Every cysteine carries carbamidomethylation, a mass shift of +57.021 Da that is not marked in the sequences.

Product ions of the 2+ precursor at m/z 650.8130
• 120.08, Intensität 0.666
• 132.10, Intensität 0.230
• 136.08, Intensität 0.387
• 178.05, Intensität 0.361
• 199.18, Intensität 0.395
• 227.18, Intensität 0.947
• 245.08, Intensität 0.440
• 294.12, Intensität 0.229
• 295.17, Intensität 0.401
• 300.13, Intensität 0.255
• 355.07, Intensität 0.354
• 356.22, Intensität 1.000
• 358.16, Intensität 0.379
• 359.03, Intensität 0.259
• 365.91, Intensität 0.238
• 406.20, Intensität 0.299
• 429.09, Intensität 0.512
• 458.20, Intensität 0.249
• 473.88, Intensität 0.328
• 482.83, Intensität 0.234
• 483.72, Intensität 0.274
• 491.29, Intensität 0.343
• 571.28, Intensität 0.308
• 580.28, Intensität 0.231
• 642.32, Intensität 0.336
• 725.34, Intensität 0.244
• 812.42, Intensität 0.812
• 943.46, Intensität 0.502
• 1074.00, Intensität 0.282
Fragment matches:
- y9, 812.42
- y10, 943.46
- b2, 245.08
- b3, 358.16
- y7, 642.32
- y6, 571.28
- y3, 300.13
- y5, 458.20
Candidates:
- EDLMGLAIGTHGS (prob. 99%)
Modifications: none | Calculated mass: 1299.6129 Da | Intensity explained: 29% | Cleavages seen: 7 of 12 | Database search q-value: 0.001 | From protein: RNA-binding protein FXR1 (FXR1, P51114) | Order not shown by the fragments: E1-D2, G5-L6, G9-T10, H11-S13

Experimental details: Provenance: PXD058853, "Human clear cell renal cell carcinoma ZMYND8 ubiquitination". Origin (species): Homo sapiens. The study asks how the ubiquitin ligase adaptor SPOP modifies ZMYND8 in clear cell renal cell carcinoma and drives mTOR inhibitor resistance. For this dataset, tagged ZMYND8 was co-expressed with ubiquitin and SPOP in 293T cells and immunopurified (anti-HA or anti-Flag) to map ubiquitination sites. The sample was digested using trypsin. MS used: LTQ Orbitrap Elite. Note that fragments of known charge are reported as if singly charged.